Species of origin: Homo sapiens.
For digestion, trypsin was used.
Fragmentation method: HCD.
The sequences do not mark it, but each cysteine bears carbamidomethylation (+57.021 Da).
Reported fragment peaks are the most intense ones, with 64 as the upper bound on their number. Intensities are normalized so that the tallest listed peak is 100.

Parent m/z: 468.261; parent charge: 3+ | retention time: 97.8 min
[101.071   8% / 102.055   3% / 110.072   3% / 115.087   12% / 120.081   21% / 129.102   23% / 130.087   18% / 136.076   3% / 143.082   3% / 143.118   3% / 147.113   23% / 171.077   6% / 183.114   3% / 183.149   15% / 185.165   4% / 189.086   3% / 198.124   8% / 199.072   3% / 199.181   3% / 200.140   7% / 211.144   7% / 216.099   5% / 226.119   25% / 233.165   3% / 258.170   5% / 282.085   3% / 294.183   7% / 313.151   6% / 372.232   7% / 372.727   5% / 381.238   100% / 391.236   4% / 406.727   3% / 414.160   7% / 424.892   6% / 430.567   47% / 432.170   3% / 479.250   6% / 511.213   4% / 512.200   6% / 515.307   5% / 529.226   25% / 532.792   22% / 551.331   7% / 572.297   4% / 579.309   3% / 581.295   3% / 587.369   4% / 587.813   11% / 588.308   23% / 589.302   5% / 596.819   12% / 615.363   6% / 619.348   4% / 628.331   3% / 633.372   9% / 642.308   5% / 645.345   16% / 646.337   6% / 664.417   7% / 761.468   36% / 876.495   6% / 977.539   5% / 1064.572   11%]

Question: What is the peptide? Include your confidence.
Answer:
  LPQSTDPLRTFK (confidence 99%)

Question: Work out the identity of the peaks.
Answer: 147.113 (y1); 294.183 (y2); 551.331 (y4); 664.417 (y5); 761.468 (y6); 381.238 (y6^2); 876.495 (y7); 977.539 (y8); 1064.572 (y9); 532.792 (y9^2); 596.819 (y10^2); 645.345 (y11^2); 430.567 (y11^3); 211.144 (b2); 642.308 (b6); 129.102 (y1-H2O); 130.087 (y1-NH3); 372.232 (y6-H2O^2); 372.727 (y6-NH3^2); 587.813 (y10-H2O^2); 588.308 (y10-NH3^2); 183.149 (a2); 171.077 (internal-ST-H2O); 189.086 (internal-ST); 198.124 (internal-PQ-CO); 216.099 (internal-QS); 226.119 (internal-PQ); 313.151 (internal-PQS); 432.170 (internal-QSTD); 529.226 (internal-PQSTD); 615.363 (internal-PLRTF); 101.071 (imm. Q); 120.081 (imm. F)